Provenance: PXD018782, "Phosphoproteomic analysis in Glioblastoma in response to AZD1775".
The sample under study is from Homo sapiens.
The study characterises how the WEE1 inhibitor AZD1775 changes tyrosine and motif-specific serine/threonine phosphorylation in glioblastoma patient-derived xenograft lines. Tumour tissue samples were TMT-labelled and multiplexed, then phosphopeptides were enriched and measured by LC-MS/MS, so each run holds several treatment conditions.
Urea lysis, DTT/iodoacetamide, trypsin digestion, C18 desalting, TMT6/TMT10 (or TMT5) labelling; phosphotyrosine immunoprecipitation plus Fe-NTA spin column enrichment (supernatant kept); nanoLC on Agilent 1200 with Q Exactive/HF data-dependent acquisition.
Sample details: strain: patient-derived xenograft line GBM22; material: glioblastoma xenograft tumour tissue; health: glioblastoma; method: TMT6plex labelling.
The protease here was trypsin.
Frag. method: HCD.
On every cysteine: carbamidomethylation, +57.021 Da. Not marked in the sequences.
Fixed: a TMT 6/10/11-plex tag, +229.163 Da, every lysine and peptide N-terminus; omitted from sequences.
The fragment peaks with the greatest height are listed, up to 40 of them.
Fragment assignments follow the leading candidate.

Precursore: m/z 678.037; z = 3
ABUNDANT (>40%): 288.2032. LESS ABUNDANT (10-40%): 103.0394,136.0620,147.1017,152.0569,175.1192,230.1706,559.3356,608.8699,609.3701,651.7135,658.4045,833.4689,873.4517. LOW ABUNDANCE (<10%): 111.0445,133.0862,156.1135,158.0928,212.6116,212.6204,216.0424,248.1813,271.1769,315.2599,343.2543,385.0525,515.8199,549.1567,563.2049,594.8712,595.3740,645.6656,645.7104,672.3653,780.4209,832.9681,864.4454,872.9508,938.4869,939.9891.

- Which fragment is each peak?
    175.12 y1 +R
  288.20 y2 +I
  343.25 b1 +I
  515.82 b5(2+)
  559.34 b6(2+) +S
  608.87 b7(2+) +V
  658.40 b8(2+) +V
  872.95 b11(2+) +Y[Phospho]AD
  158.09 y1-17
  271.18 y2-17
  864.45 b11-17(2+)
  315.26 a1
  672.37 precursor-17(3+)
  216.04 imm(Y(ph))
  230.17 cleaved tag
  609.37 b7(2+) M+1

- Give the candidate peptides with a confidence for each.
  INKSESVVY[Phospho]ADIR (prob. 99%)